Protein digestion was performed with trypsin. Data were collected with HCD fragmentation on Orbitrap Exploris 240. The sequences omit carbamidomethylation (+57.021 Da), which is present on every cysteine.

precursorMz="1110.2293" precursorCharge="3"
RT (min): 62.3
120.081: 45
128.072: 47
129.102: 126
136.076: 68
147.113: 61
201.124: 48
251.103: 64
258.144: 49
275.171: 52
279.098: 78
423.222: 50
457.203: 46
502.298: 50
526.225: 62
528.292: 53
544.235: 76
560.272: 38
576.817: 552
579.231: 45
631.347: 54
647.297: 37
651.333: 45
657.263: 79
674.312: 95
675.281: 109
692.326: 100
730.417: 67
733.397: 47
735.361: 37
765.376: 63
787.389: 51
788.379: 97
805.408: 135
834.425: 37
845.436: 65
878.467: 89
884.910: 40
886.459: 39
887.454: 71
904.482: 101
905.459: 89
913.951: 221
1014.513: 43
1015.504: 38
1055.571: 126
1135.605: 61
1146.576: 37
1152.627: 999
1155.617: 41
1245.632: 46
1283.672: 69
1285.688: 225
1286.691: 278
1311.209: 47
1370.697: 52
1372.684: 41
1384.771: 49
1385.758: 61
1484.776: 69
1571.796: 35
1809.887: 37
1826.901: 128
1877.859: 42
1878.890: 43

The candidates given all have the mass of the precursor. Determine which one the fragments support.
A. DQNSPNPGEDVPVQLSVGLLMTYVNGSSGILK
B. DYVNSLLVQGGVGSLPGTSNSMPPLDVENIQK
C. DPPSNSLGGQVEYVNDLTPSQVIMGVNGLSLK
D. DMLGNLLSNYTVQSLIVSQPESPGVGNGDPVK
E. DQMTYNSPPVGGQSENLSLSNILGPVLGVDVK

B fits best. Matched b and y ions per candidate: 1 for A, 21 for B, 1 for C, 2 for D and 1 for E.

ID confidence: near certain
Identified fragments: y10 1152.63; y10^2 576.82; y17^2 913.95; b7 805.41; y17 1826.90; y1-H2O 129.10; y9 1055.57; b8 904.48; b6 692.33; b7-NH3 788.38; b6-H2O 674.31; b2 279.10; PGTSNS internal 544.24; b8-NH3 887.45; b15-H2O 1484.78; y11 1283.67; immonium Y 136.08; y6 730.42; y7 845.44; a2 251.10; y10-NH3 1135.61; y1 147.11; y5 631.35; y9^2 528.29; y12 1370.70; y2 275.17; b7-H2O 787.39; y7^2 423.22; y4 502.30; y2-NH3 258.14; SL internal 201.12; PGTSN internal 457.20; b12 1245.63; PPLDVE internal 651.33; b9-H2O 1014.51; b14-NH3 1372.68; b8-H2O 886.46; b9-NH3 1015.50; y17-NH3 1809.89; b11 1146.58